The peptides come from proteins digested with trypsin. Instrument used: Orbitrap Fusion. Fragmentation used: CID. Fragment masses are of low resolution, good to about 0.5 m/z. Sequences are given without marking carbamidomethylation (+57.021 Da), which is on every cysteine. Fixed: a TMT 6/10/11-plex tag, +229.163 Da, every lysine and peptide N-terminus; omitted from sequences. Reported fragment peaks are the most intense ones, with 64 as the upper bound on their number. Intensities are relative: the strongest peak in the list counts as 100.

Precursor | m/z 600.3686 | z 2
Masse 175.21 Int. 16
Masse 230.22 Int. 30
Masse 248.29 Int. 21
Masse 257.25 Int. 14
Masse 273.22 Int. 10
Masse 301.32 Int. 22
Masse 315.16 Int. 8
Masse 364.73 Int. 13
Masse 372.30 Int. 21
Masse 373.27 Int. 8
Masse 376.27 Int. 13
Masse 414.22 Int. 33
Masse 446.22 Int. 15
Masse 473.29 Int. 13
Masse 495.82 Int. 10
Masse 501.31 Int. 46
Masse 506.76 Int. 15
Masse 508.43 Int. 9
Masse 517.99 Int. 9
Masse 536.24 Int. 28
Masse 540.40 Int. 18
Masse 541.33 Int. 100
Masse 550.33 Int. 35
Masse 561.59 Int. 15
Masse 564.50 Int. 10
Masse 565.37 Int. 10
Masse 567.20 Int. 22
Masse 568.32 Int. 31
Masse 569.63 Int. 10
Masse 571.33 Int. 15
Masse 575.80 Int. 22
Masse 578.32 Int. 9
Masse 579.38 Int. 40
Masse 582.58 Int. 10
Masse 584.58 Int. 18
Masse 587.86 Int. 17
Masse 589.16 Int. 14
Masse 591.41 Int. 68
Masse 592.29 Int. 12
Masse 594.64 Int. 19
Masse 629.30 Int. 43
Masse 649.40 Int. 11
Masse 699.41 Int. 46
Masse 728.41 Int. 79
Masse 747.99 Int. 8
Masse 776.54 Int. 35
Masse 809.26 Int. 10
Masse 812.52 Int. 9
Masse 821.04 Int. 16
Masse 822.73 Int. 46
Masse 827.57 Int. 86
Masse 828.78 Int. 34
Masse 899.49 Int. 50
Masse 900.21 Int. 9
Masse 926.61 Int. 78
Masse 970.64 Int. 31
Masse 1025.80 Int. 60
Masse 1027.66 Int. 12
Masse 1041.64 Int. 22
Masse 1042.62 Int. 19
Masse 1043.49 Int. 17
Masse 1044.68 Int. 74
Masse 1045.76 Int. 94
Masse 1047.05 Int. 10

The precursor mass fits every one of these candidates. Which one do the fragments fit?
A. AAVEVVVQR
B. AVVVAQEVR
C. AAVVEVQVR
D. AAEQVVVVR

Answer: D, AAEQVVVVR.

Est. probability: 0.99
Fragment ions: {"175.21": "y1", "257.25": "y2-NH3", "273.22": "a1", "301.32": "b1", "315.16": "b4++", "372.30": "b2", "473.29": "a3", "501.31": "b3", "571.33": "y5", "591.41": "prec-H2O++", "629.30": "b4", "699.41": "y6", "728.41": "b5", "827.57": "b6", "899.49": "y8", "926.61": "b7", "1025.80": "b8"}